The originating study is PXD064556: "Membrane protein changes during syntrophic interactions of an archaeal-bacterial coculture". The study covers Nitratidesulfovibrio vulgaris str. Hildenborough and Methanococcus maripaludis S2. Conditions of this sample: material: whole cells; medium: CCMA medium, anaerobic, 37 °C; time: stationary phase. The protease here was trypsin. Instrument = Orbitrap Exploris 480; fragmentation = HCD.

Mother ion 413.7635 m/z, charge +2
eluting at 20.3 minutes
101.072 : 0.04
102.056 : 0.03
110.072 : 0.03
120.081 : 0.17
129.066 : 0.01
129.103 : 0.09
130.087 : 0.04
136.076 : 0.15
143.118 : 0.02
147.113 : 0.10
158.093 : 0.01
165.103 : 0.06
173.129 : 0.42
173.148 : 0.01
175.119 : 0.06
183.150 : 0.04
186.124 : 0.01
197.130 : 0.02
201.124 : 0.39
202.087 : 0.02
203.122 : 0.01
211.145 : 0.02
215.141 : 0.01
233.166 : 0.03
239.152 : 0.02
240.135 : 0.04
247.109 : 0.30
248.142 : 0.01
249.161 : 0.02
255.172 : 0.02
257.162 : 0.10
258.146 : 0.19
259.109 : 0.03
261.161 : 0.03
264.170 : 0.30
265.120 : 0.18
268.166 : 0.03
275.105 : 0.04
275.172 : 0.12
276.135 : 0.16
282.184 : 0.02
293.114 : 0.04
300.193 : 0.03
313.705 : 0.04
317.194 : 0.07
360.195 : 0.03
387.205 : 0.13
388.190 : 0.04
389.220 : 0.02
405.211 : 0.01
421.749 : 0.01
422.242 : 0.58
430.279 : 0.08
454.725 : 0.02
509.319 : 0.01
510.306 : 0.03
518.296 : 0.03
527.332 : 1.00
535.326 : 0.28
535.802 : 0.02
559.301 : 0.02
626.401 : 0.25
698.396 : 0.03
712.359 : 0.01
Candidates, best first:
- SIVPLAAR, probability 99%
Formula: C37H67N11O10; Calculated monoisotopic mass: 825.5072 Da; Explained intensity: 45%; Protein's organism: Nitratidesulfovibrio vulgaris
Ions assigned:
| m/z | ion |
|---|---|
| 158.093 | y(1)-NH3+ |
| 173.129 | a(2)+ |
| 175.119 | y(1)+ |
| 183.150 | internal PL-CO |
| 197.130 | internal VP |
| 201.124 | b(2)+ |
| 211.145 | internal PL |
| 264.170 | y(5)++ |
| 282.184 | b(3)-H2O+ |
| 300.193 | b(3)+ |
| 313.705 | y(6)++ |
| 317.194 | y(3)+ |
| 430.279 | y(4)+ |
| 510.306 | y(5)-NH3+ |
| 527.332 | y(5)+ |
| 626.401 | y(6)+ |